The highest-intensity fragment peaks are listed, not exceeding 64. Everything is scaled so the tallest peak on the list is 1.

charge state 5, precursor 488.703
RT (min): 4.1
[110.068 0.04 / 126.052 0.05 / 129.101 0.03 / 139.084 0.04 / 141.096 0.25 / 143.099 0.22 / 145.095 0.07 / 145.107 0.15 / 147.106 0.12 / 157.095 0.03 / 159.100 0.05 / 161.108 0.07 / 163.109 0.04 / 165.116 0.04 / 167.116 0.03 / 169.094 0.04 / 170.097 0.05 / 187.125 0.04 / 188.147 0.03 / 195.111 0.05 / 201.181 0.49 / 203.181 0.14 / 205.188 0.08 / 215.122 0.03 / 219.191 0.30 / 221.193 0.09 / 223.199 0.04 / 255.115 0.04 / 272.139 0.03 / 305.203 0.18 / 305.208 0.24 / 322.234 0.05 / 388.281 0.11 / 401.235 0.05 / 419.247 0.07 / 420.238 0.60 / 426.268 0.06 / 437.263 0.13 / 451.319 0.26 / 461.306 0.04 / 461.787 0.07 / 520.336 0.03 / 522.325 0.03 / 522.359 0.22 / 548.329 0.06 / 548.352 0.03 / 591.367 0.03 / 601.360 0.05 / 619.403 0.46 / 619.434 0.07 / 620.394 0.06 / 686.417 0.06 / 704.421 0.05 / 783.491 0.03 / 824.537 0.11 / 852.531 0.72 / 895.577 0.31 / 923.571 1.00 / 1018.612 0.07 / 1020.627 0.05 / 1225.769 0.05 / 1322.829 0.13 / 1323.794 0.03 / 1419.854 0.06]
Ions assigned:
  451.319 y1
  522.359 y2
  619.403 y3
  1225.769 y6
  1322.829 y7
  1419.854 y8
  420.238 b1
  852.531 b2
  923.571 b3
  1020.627 b4
  824.537 a2
  895.577 a3
  167.116 int PP-CO
  195.111 int PP
  520.336 int SK[iTRAQ8plex]
  704.421 int PSSK[iTRAQ8plex]
Best match: [iTRAQ8plex]-DK[iTRAQ8plex]APPPSSK[iTRAQ8plex]PAK[iTRAQ8plex]
ID confidence: very high, 99%
Modified residues: an iTRAQ 8-plex tag on the N-terminus, an iTRAQ 8-plex tag on K2, an iTRAQ 8-plex tag on K9 and an iTRAQ 8-plex tag on K12; Calculated monoisotopic mass: 2438.4932 Da; Backbone bonds with an ion: 9 of 11; Order taken from the database: S7-K9

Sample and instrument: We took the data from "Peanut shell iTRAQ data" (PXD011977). The sample is from Arachis hypogaea. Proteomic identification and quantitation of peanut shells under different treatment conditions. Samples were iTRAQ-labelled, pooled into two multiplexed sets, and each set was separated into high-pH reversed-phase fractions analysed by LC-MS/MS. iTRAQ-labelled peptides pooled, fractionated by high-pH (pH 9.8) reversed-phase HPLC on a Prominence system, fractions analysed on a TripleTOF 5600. Experimental condition: run type: fraction series; material: shell; extract: high-pH reversed-phase peptide fraction; itraq channels: mixed treatment conditions. The enzyme used for digestion was trypsin. Acquisition was done on TripleTOF 5600.